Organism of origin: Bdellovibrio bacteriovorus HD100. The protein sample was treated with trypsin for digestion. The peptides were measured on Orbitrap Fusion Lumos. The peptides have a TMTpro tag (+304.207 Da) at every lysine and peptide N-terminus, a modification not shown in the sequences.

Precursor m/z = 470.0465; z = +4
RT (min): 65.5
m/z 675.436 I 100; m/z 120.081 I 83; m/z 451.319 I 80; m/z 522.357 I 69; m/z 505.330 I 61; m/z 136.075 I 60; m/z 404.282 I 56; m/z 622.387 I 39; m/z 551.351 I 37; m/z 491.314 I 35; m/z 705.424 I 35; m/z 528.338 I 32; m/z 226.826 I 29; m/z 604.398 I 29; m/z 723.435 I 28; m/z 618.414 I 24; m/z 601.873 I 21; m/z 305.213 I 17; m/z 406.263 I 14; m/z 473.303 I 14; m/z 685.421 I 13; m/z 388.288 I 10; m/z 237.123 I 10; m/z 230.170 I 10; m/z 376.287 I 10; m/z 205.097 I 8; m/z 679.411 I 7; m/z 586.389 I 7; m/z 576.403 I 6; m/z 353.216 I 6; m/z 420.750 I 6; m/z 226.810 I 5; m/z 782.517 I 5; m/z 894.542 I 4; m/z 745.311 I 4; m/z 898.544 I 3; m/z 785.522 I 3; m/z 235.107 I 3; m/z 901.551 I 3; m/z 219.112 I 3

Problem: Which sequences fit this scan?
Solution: VSLAFDGKK
How sure: 99%

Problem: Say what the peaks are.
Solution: Imm-F 120.081, int(AF) 219.112, tag ion 305.213, a1 376.287, b1 404.282, y1 451.319, b2-H2O 473.303, b2 491.314, y4++ 528.338, a3 576.403, b3-H2O 586.389, y5++ 601.873, b3 604.398, b4 675.436, y7-NH3++ 685.421, b8-NH3++ 705.424

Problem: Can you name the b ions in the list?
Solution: b1, b2, b3 and b4.